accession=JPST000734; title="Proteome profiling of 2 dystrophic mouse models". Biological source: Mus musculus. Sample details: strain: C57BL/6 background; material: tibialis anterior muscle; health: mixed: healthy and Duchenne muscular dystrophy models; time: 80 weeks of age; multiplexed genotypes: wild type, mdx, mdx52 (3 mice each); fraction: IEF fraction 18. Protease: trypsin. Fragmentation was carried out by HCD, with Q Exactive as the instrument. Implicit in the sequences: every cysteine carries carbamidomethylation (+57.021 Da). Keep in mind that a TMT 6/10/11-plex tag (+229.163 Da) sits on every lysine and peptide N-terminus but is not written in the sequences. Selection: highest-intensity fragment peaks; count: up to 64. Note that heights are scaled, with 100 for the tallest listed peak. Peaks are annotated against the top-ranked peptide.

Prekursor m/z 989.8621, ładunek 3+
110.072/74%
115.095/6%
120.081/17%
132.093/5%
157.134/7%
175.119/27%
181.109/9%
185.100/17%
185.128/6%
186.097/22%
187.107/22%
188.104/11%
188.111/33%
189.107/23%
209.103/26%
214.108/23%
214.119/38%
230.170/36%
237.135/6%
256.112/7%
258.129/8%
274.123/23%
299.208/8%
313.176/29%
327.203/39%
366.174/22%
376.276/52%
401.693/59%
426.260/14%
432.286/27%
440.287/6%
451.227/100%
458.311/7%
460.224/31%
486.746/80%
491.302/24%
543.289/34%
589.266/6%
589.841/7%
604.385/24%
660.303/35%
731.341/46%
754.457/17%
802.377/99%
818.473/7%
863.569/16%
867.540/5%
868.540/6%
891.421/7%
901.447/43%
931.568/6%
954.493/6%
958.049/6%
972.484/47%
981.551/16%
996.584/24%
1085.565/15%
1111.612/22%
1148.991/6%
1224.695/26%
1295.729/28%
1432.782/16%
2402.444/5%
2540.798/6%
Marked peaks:
b6	802.377
imm. H	110.072
b8	972.484
b5	731.341
b7	901.447
AAA internal	214.119
tag ion	230.170
b4	660.303
b2	460.224
y12-CH4SO	1295.729
y1	175.119
y11-CH4SO	1224.695
y9-CH4SO	996.584
y10-CH4SO	1111.612
y7-CH4SO	754.457
y13-CH4SO	1432.782
b9	1085.565
y4	458.311
y8-CH4SO iso1	868.540
b3	589.266
b17++	954.493
y8-CH4SO	867.540
Potential peptides: {"DDEAAAVALSSLVHALDELNM[Oxidation]VAIVR": "high"}
PTMs: oxidation on M21
Bonds covered: 11 of 25
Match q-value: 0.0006
Organism: Mus musculus
Measured neutral mass: 2966.564 Da